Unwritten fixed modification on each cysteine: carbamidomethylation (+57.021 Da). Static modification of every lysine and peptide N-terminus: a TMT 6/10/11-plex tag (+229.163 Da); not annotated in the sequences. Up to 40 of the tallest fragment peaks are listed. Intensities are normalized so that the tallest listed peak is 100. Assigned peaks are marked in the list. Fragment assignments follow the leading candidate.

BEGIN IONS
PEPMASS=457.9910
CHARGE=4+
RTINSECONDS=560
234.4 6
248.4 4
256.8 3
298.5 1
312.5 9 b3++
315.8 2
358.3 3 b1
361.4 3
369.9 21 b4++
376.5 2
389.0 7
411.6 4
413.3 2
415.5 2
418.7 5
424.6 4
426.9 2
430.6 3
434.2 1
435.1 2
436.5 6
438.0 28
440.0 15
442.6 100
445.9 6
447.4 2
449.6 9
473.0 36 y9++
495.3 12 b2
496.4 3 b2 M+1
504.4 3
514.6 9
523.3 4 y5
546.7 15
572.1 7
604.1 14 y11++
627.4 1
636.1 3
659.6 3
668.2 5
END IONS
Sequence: QHQDM[Oxidation]PAPRPPGPR
Confidence: more likely than not, 70%
Not ruled out: QHQDMP[Oxidation]APRPPGPR (less likely, 10%); QHQDMPAPRPP[Oxidation]GPR (less likely, 10%)
The doubt is over which residue is modified.
Source protein: Protein sel-1 homolog 1 (SEL1L, Q9UBV2); Position in protein: 765-778; Organism: Homo sapiens; Precursor neutral mass: 1827.935 Da

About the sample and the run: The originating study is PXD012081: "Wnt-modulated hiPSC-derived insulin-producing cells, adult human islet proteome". Species: Homo sapiens. Digestion protease: trypsin. Recorded with CID fragmentation (instrument: Orbitrap Fusion). Fragments were measured at unit resolution, so match them within 0.5 m/z.